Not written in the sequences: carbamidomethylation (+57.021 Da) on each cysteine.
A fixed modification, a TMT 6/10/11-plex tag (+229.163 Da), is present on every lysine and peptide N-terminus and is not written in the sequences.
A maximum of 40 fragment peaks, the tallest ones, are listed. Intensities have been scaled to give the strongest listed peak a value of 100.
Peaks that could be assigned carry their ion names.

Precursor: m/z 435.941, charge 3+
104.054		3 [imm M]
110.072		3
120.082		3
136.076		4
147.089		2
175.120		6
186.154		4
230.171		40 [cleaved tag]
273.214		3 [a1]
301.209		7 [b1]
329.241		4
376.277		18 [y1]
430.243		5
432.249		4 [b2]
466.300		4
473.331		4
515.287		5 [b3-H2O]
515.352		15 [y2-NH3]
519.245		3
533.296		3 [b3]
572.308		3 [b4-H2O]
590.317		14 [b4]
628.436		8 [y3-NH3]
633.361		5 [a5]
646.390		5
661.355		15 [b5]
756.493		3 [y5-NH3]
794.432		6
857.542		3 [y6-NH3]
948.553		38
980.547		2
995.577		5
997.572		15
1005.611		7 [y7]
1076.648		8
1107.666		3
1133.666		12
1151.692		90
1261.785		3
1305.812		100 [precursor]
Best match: AMTGAIRK (99%)
Modified residues: only the fixed ones; Chemical formula: C51[13C]8H106N14[15N]2O14S; Monoisotopic mass: 1304.8004 Da; Explained intensity: 53%; Cleavages seen: 6 of 7; Observed mass: 1304.801 Da; Termini: one end was not made by the enzyme; Stretches of unproven order: I6-R7

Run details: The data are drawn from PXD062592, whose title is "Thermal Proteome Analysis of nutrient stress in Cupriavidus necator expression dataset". The biological material was derived from Cupriavidus necator H16. Enzymatic digestion was performed using trypsin. For these measurements the instrument was Q Exactive. These are deconvoluted peaks, so an ion of higher charge, the precursor included, can appear at its 1+ m/z.